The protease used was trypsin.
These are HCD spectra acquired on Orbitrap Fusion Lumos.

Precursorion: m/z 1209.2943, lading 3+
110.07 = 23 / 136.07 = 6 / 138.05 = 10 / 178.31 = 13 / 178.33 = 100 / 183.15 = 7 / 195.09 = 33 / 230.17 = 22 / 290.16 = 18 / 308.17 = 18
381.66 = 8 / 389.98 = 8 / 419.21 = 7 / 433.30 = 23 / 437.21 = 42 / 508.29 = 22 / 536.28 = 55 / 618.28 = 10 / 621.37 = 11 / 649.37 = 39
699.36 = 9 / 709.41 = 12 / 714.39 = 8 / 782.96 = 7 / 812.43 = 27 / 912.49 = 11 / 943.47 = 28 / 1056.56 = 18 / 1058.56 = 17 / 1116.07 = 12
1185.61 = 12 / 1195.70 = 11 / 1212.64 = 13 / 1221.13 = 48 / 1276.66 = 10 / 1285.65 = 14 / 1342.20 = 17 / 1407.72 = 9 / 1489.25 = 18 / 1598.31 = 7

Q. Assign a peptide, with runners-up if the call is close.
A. HGLEVIYMIEPIDEYC[Carbamidomethyl]VQQLK[TMT6plex]EFEGK[TMT6plex]
Assignment confidence: almost certain, 99%

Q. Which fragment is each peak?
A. b5 536.28 | y16++ 1221.13 | b4 437.21 | b6 649.37 | b2 195.09 | b8 943.47 | b7 812.43 | imm(H) 110.07 | y2 433.30 | a5 508.29 | cleaved tag 230.17 | b3 308.17 | b9 1056.56 | b3-H2O 290.16 | y20++ 1489.25 | y18++ 1342.20 | y13++ 1058.56 | y17++ 1285.65 | y16-NH3++ 1212.64 | b10 1185.61 | y4 709.41 | y14++ 1116.07 | a6 621.37 | y6 1195.70 | y11++ 912.49 | y17-H2O++ 1276.66 | PIDEY internal 618.28 | y19++ 1407.72 | y9++ 782.96 | b4-H2O 419.21 | imm(Y) 136.07

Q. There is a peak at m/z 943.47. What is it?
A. The peak at m/z 943.47 is b8: the first 8 residues (HGLEVIYM), charge 1+.

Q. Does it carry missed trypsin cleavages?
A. 1: after K21.